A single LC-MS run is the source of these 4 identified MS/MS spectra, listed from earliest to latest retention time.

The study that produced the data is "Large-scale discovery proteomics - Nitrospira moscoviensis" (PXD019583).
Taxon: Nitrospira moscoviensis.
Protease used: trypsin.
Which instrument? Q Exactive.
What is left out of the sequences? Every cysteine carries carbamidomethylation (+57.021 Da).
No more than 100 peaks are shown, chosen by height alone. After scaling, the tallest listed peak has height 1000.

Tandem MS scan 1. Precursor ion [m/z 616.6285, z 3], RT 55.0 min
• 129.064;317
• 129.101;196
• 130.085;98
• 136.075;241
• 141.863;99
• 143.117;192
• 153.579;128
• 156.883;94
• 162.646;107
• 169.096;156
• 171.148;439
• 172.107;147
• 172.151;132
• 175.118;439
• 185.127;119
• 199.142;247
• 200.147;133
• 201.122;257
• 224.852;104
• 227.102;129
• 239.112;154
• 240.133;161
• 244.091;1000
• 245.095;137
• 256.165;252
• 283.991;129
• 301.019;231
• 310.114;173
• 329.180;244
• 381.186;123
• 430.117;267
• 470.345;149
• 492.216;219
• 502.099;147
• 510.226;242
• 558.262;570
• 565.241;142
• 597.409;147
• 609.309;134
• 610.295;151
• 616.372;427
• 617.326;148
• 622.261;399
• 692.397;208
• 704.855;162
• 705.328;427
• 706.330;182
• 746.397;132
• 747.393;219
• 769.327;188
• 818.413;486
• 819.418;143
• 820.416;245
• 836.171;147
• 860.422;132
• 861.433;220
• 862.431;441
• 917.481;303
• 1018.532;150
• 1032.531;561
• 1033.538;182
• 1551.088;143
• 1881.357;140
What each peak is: y1 at 175.118; y5 at 565.241; y6 at 622.261; y7 at 769.327; y11(2+) at 610.295; b2 at 129.064; b3 at 244.091; y6-64 at 558.262; y7-64 at 705.328; y8-64 at 818.413; y9-64 at 917.481; y10-64 at 1018.532; internal GDH at 310.114; b3 isotope at 245.095; y7-64 isotope at 706.330; y8-64 isotope at 819.418
Best match: AGDIVGDHTVLFGGM(+15.99)GER via the M+1 peak
Confidence: 0.90
Theoretical neutral mass: 1845.8679 Da
Matched intensity: 36%

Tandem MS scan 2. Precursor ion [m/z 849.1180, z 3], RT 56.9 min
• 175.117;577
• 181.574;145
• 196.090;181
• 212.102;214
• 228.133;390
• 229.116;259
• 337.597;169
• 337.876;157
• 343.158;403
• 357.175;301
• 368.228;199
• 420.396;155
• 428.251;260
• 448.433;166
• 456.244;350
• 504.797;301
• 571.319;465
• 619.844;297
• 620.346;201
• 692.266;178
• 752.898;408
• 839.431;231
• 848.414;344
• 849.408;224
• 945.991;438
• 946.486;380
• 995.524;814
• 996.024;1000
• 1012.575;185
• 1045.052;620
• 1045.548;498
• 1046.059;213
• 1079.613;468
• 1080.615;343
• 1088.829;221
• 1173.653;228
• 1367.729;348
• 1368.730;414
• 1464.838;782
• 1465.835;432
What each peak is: y1 at 175.117; y10 at 1173.653; y12 at 1367.729; y13(2+) at 752.898; y17(2+) at 945.991; y18(2+) at 995.524; y19(2+) at 1045.052; b3 at 228.133; b4 at 343.158; b5 at 456.244; internal DL at 229.116; y17(2+) isotope at 946.486; y18(2+) isotope at 996.024; y19(2+) isotope at 1045.548; y19(2+) 2nd isotope at 1046.059; y12 isotope at 1368.730
Best match: AGVDLVVVDTAHGHSQQVLDTVKR via the M+1 peak
Confidence: 0.90
Theoretical neutral mass: 2543.3456 Da
Matched intensity: 53%

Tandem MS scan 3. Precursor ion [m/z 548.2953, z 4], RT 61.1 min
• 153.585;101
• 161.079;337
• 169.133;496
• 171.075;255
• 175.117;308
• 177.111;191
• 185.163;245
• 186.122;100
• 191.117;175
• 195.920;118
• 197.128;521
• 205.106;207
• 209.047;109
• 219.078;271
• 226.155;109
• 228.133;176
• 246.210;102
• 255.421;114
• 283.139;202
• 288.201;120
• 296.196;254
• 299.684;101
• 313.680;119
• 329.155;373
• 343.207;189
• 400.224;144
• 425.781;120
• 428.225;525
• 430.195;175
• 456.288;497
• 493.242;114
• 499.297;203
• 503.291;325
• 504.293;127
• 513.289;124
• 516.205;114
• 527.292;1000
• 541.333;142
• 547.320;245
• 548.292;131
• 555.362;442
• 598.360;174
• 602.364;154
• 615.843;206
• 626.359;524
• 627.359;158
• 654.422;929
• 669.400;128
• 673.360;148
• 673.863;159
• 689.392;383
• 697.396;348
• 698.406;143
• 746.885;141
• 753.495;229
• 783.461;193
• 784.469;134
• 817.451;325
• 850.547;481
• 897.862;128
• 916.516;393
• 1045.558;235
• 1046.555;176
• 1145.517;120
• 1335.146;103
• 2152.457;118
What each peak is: y1 at 175.117; y2 at 288.201; y4 at 503.291; y5 at 602.364; y6 at 689.392; y7 at 817.451; y8 at 916.516; y9 at 1045.558; y11(2+) at 615.843; y12(2+) at 673.360; y13(2+) at 746.885; b3 at 329.155; b4 at 428.225; b5 at 527.292; b6 at 626.359; b6(2+) at 313.680; b7 at 697.396; y7-18(2+) at 400.224; a5 at 499.297; a6 at 598.360; a7 at 669.400; y4 isotope at 504.293; b6 isotope at 627.359; y12(2+) isotope at 673.863; b7 isotope at 698.406; y9 isotope at 1046.555
Best match: RGDVVVAFN(+0.98)GKEVQSVSQLR via the M+1 peak
Confidence: 0.90
Theoretical neutral mass: 2188.1600 Da
Matched intensity: 44%

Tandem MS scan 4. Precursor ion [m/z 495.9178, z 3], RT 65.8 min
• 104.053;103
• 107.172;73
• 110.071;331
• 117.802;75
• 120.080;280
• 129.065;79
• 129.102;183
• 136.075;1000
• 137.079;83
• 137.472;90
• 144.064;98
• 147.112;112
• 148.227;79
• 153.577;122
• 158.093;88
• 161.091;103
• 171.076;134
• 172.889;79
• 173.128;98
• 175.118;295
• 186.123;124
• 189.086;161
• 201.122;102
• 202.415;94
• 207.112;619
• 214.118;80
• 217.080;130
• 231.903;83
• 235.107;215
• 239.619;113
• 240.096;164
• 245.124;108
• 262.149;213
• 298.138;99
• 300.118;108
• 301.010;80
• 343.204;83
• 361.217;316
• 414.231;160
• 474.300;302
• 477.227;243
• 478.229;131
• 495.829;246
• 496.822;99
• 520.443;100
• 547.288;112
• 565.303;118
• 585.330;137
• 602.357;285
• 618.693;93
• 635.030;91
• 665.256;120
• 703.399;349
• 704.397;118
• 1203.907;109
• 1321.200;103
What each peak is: y1 at 175.118; y2 at 262.149; y3 at 361.217; y4 at 474.300; y5 at 602.357; y6 at 703.399; b2 at 235.107; y1-17 at 158.093; y2-17 at 245.124; y3-18 at 343.204; y5-17 at 585.330; b6-18 at 665.256; a2 at 207.112; internal TS-28 at 161.091; internal TS-18 at 171.076; internal VT-28 at 173.128; internal TS at 189.086; internal VT at 201.122; internal SE at 217.080; imm(M) at 104.053; imm(Y) at 136.075; imm(Y) isotope at 137.079; y6 isotope at 704.397
Best match: AYTSEMVTQLVSR via the M+1 peak
Confidence: 0.99
Theoretical neutral mass: 1483.7341 Da
Matched intensity: 55%